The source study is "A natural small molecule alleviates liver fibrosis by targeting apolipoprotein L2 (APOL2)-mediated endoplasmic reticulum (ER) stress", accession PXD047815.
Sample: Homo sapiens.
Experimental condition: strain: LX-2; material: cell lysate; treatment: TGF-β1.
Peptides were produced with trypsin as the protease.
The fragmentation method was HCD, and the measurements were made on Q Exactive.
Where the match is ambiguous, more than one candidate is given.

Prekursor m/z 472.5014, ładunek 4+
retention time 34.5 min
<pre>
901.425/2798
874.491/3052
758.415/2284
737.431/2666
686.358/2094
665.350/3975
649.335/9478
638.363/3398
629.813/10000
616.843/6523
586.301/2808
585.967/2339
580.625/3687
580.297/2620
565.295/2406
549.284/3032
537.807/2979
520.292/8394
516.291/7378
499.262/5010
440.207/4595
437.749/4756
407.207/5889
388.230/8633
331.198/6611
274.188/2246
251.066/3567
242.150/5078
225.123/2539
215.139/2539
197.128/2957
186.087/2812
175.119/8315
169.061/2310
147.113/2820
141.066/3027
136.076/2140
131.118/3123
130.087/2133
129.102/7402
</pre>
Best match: LQVKEHQHEEIQNVR
Confidence: firm
Elemental formula: C80H131N27O26; Monoisotopic mass: 1885.9759 Da; Error: +0.3 ppm; Bond coverage: 7 of 14; Precursor neutral mass: 1885.976 Da; Residues whose order the peaks leave open: L1-Q2, V3-E9
Assignments:
<pre>
901.425/2798 [?]
874.491/3052 [?]
758.415/2284 [y6]
737.431/2666 [?]
686.358/2094 [b11²⁺]
665.350/3975 [?]
649.335/9478 [?]
638.363/3398 [?]
629.813/10000 [b10²⁺]
616.843/6523 [?]
586.301/2808 [?]
585.967/2339 [?]
580.625/3687 [?]
580.297/2620 [?]
565.295/2406 [b9²⁺]
549.284/3032 [y13³⁺]
537.807/2979 [?]
520.292/8394 [?]
516.291/7378 [y4]
499.262/5010 [y4-NH3]
440.207/4595 [?]
437.749/4756 [?]
407.207/5889 [?]
388.230/8633 [y3]
331.198/6611 [?]
274.188/2246 [y2]
251.066/3567 [?]
242.150/5078 [b2]
225.123/2539 [b2-NH3]
215.139/2539 [?]
197.128/2957 [?]
186.087/2812 [?]
175.119/8315 [y1]
169.061/2310 [?]
147.113/2820 [?]
141.066/3027 [?]
136.076/2140 [?]
131.118/3123 [?]
130.087/2133 [?]
129.102/7402 [?]
</pre>